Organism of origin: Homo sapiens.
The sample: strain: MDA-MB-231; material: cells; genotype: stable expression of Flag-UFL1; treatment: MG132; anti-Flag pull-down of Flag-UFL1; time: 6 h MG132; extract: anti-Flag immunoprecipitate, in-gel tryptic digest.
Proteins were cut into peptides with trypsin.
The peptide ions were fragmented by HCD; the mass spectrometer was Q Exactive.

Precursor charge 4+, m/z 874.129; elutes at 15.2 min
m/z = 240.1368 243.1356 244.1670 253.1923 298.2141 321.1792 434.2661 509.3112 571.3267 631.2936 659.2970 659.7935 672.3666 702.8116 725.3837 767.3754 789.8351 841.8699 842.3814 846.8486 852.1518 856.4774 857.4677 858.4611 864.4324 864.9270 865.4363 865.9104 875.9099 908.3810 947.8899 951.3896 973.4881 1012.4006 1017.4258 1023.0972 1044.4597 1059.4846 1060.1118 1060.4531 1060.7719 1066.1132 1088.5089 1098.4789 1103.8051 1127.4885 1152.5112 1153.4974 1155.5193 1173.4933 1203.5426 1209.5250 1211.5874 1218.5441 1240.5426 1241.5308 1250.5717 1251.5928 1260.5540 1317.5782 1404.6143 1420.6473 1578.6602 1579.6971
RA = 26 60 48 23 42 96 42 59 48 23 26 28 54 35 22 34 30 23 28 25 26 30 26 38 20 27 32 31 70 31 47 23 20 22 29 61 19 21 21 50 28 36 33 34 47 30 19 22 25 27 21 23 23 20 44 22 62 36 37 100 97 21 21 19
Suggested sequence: IALESEGRPEEQMESDNC[Propionamide]SGGDDDWTHLSSK, strong
Modified residues: propionamide on C18
Chemical formula: C141H217N41O59S2
Theoretical neutral mass: 3492.4682 Da
Explained intensity: 49%
Bonds covered: 20 of 30
Order taken from the database: S5-E11, Q12-M13, S15-D16, S29-K31
Labelled peaks: 243.1356 (internal LE), 298.2141 (b3), 321.1792 (y3), 434.2661 (y4), 571.3267 (y5), 659.2970 (y12++), 659.7935 (y12++ M+1), 672.3666 (y6), 702.8116 (y13++), 789.8351 (y14++), 846.8486 (y15++), 858.4611 (y7), 947.8899 (y17++), 973.4881 (y8), 1012.4006 (y18++), 1023.0972 (y27+++), 1066.1132 (y28+++), 1088.5089 (y9), 1103.8051 (y29+++), 1127.4885 (y30+++), 1203.5426 (y10), 1211.5874 (b11), 1260.5540 (y11), 1317.5782 (y12), 1404.6143 (y13), 1578.6602 (y14)